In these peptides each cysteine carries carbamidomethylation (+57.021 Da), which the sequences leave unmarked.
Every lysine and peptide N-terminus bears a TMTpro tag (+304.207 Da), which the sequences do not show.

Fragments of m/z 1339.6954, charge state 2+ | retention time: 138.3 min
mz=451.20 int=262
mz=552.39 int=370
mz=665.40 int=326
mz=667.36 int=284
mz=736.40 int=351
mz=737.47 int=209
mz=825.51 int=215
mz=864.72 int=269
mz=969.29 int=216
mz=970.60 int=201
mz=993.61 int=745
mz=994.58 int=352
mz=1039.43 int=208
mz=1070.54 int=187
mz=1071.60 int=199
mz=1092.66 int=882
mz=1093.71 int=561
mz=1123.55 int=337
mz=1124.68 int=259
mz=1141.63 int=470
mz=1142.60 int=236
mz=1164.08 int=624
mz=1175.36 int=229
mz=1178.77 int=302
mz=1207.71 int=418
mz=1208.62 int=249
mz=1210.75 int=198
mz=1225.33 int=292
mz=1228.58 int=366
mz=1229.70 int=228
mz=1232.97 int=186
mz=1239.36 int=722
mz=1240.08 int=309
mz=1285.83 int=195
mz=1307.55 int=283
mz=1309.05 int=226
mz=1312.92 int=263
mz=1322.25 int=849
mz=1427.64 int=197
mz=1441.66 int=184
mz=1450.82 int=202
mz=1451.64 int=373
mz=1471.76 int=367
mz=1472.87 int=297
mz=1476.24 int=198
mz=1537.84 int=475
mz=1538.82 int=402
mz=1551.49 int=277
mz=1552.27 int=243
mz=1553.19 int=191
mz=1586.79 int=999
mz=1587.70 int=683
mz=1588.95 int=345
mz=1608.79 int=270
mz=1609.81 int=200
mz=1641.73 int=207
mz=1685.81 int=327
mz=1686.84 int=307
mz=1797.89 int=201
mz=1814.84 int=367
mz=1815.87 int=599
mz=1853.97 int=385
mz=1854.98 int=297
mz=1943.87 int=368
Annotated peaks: y1 +K (451.20), y2 +T (552.39), y3 +L (665.40), y4 +A (736.40), y6 +EQ (993.61), y7 +V (1092.66), y8 +D (1207.71), y10 +GW (1450.82), y11 +S (1537.84), y12 +A (1608.79), y15 +GST (1853.97), b4 (667.36), b6 +GT (825.51), b9 +GST (1070.54), b10 +A (1141.63), b11 +S (1228.58), b13 +GW (1471.76), b14 +D (1586.79), b15 +V (1685.81), b16 +E (1814.84), b10-H2O (1123.55), y4 13C (737.47), y6 13C (994.58), y7 13C (1093.71), b10-H2O 13C (1124.68), b10 13C (1142.60), y8 13C (1208.62), b11 13C (1229.70), b13 13C (1472.87), y11 13C (1538.82), b14 13C (1587.70), y12 13C (1609.81), b15 13C (1686.84), y15 13C (1854.98)
Hits:
1) GTGFGTGSTASGWDVEQALTK | 99%
Formula: C105[13C]14H186N26[15N]4O39; Calculated monoisotopic mass: 2677.3845 Da; Protein: Dual E2 ubiquitin-conjugating enzyme/E3 ubiquitin-protein ligase BIRC6 (BIRC6, Q9NR09); Neutral mass: 2677.376 Da; Order not shown by the fragments: G1-F4, G5-T6, G7-T9, G12-W13

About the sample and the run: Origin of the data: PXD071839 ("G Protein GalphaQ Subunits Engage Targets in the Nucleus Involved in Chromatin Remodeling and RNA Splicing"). Origin (species): Homo sapiens. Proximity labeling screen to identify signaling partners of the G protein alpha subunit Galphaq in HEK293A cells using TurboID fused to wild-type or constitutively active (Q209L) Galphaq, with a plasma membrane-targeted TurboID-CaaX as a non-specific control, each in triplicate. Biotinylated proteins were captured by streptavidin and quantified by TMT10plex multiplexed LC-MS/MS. Experimental condition: strain: HEK293A; material: cells; extract: streptavidin pulldown of biotinylated proteins; multiplexed conditions: Galphaq(Q209L)-TurboID, Galphaq(wild type)-TurboID, TurboID-CaaX control. For digestion, trypsin was used. Fragmentation: CID; instrument: Orbitrap Fusion. MS2 resolution: low (0.5 m/z tolerance).